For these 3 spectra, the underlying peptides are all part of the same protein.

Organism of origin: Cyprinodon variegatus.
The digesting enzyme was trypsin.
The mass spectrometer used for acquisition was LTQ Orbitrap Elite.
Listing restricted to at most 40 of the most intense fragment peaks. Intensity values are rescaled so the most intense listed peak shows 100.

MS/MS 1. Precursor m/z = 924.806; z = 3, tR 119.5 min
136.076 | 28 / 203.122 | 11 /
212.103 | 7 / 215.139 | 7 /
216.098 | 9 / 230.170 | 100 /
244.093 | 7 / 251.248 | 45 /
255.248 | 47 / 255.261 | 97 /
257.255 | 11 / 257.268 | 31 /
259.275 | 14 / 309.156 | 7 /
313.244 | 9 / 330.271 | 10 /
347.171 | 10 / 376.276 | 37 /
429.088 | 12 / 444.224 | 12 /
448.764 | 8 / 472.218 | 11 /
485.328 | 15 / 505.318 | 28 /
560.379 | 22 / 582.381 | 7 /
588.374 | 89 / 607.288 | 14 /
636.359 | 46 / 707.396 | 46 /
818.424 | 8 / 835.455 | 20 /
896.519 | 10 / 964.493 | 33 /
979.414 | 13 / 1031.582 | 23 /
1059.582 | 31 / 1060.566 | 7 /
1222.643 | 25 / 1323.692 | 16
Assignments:
imm. Y: 136.08
a2: 203.12
int(PGG): 212.10
int(TN): 216.10
tag ion: 230.17
int(NE): 244.09
int(PPGG): 309.16
y1: 376.28
b7^2: 448.76
int(PPGGY): 472.22
y2: 505.32
a3: 560.38
b3: 588.37
y3: 636.36
y4: 707.40
y5-NH3: 818.42
y5: 835.46
b7: 896.52
y6: 964.49
b8: 1059.58
b9: 1222.64
b10: 1323.69
Call: MVK[TMT6plex]PPGGYYTNEEIEQAMEK[TMT6plex] - 0.99

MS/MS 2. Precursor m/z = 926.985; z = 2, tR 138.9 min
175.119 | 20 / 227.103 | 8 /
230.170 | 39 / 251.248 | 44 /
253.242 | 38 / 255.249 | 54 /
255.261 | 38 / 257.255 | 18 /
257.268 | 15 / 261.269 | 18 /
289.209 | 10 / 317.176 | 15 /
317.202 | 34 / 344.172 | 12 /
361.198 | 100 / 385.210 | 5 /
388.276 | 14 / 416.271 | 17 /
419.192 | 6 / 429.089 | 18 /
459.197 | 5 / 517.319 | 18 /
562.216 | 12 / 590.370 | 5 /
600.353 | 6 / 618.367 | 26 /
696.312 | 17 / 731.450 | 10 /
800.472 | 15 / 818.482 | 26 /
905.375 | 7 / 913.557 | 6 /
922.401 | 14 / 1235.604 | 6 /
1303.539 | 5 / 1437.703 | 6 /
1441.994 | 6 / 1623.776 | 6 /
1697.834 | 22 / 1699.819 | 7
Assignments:
y1: 175.12
int(PE): 227.10
tag ion: 230.17
a1: 289.21
b1: 317.20
y2-NH3: 344.17
y2: 361.20
a2: 388.28
b2: 416.27
y3-NH3: 459.20
b3: 517.32
int(PEGYD): 562.22
a4: 590.37
b4-H2O: 600.35
b4: 618.37
y5: 696.31
b5: 731.45
b6-H2O: 800.47
b6: 818.48
y7-NH3: 905.38
b7-H2O: 913.56
y7: 922.40
y10: 1235.60
y12: 1437.70
Call: [TMT6plex]-SVTTISIPEGYDWR - 0.99

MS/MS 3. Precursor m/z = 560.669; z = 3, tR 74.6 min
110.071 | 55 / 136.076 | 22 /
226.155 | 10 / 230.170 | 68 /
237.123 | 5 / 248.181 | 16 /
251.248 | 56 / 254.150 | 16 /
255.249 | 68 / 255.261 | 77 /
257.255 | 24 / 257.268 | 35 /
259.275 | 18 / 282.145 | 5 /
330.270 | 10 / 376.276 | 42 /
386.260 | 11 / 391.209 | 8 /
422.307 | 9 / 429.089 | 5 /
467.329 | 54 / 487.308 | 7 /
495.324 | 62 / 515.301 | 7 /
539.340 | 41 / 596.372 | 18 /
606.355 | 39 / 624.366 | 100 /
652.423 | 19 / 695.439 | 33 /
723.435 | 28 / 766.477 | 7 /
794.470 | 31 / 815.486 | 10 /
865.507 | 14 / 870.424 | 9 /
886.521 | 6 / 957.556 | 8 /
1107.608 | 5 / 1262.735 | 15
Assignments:
imm. H: 110.07
imm. Y: 136.08
tag ion: 230.17
y1: 376.28
a2: 467.33
int(K[TMT6plex]E): 487.31
b2: 495.32
y2: 539.34
a3: 596.37
b3-H2O: 606.36
b3: 624.37
y3: 652.42
a4: 695.44
b4: 723.44
a5: 766.48
b5: 794.47
y4: 815.49
b6: 865.51
y5: 886.52
y6: 957.56
Call: HK[TMT6plex]EVAAYLYK[TMT6plex] - 0.99

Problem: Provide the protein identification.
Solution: Alanine--glyoxylate aminotransferase (A0A3Q2FHK7).

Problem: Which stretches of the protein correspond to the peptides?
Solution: MVKPPGGYYTNEEIEQAMEK (162-181), HKEVAAYLYK (328-337), SVTTISIPEGYDWR (357-370).

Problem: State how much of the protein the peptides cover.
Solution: 44 of 429 residues (10%).